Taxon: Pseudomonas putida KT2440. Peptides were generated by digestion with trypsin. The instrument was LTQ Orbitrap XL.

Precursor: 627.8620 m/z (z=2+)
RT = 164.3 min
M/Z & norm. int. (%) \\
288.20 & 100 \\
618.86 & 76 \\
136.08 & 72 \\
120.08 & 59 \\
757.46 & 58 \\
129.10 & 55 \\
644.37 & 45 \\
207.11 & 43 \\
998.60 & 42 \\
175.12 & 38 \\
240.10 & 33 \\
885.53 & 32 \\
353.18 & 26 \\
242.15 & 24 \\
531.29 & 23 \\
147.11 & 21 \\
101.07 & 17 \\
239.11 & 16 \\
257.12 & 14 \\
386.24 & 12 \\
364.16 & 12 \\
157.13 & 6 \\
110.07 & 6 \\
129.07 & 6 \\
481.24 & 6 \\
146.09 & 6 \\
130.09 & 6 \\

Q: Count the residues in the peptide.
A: A total of 10 residues.

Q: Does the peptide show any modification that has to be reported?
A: No modification to report.

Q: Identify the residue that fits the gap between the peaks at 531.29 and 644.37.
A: The interval measures 113.08 and matches leucine or isoleucine (L/I), residue mass 113.08.

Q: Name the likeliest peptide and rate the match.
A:
- QQLQLLQDLR 99%

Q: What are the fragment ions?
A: 101.07 is a1; 175.12 is y1; 239.11 is b2-H2O; 240.10 is b2-NH3; 242.15 is internal QL; 257.12 is b2; 288.20 is y2; 353.18 is b3-NH3; 481.24 is b4-NH3; 531.29 is y4; 618.86 is parent-H2O²⁺; 644.37 is y5; 757.46 is y6; 885.53 is y7; 998.60 is y8

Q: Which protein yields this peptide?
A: cyclic-guanylate-specific phosphodiesterase (PP_3581, Q88GY4), residues 433 to 442.

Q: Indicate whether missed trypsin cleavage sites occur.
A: Count: 0.